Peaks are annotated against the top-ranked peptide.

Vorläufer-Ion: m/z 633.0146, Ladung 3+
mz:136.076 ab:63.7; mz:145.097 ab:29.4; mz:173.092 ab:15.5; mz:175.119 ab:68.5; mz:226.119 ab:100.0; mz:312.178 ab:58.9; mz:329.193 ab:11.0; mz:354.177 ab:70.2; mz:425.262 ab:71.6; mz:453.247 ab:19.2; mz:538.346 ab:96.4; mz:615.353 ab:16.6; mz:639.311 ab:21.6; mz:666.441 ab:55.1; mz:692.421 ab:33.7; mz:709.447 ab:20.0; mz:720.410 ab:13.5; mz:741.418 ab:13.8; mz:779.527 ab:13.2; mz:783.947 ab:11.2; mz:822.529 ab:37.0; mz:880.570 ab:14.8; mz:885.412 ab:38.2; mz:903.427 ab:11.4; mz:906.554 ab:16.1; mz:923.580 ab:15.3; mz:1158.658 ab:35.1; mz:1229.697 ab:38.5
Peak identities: -
Potential peptides: none found
Precursor neutral mass: 1896.022 Da

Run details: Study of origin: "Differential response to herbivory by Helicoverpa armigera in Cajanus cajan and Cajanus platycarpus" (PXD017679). This one is from Cajanus cajan. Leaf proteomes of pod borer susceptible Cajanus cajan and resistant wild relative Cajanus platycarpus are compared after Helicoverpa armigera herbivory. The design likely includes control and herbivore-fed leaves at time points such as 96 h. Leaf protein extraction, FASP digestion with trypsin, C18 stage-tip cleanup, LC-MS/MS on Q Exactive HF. Sample details: material: leaf. The protease used was trypsin. MS/MS acquired on Q Exactive HF.